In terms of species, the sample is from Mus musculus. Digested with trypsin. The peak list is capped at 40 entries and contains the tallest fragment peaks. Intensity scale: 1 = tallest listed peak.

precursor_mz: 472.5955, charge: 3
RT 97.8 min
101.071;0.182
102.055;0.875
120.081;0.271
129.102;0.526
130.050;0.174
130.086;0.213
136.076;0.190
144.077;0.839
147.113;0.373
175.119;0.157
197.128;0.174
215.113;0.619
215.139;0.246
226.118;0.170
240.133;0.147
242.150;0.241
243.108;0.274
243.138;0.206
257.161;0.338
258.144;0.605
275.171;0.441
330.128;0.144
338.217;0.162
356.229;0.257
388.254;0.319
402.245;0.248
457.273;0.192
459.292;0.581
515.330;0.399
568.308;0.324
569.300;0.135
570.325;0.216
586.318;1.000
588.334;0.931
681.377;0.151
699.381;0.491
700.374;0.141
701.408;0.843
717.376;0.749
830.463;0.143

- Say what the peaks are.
  y1 +K	147.11
y2 +Q	275.17
y3 +L	388.25
y4 +A	459.29
y5 +E	588.33
y6 +E	717.38
y7 +L	830.46
b3 +NKL	356.23
b4 +T	457.27
b5 +E	586.32
y1-H2O	129.10
y1-NH3	130.09
y2-H2O	257.16
y2-NH3	258.14
y5-H2O	570.33
b2-NH3	226.12
b3-H2O	338.22
b5-H2O	568.31
internal LT-H2O	197.13
internal LT	215.14
internal LQ	242.15
internal EEA	330.13
immonium Q	101.07
immonium E	102.06

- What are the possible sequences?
  NKLTELEEALQK (prob. 99%)